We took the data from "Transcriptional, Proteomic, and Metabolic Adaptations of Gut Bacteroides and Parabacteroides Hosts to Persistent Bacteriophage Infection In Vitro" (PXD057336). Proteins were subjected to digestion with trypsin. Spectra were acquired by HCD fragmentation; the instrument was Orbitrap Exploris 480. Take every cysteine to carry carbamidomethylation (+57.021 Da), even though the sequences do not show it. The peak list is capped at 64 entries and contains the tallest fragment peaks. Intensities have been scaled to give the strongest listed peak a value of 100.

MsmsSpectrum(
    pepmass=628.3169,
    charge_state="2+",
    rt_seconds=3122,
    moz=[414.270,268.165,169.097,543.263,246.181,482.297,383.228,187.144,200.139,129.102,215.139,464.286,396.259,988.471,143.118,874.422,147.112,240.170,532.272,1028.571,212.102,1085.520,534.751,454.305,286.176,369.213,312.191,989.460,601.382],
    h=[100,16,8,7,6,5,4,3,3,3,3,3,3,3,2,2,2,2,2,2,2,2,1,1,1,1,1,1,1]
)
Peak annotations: 143.118: a2, 240.170: a3, 268.165: b3, 532.272: y4, 534.751: y9-NH3(2+), 543.263: y9(2+), 874.422: y7, 988.471: y8, 1085.520: y9
Best candidate: GLPNNDIVEER (good, 90%)
Monoisotopic mass: 1254.6204 Da
Backbone bonds with an ion: 4 of 10
Observed mass: 1254.619 Da
Order not fixed by the main ion series: G1-L2, N5-I7, V8-R11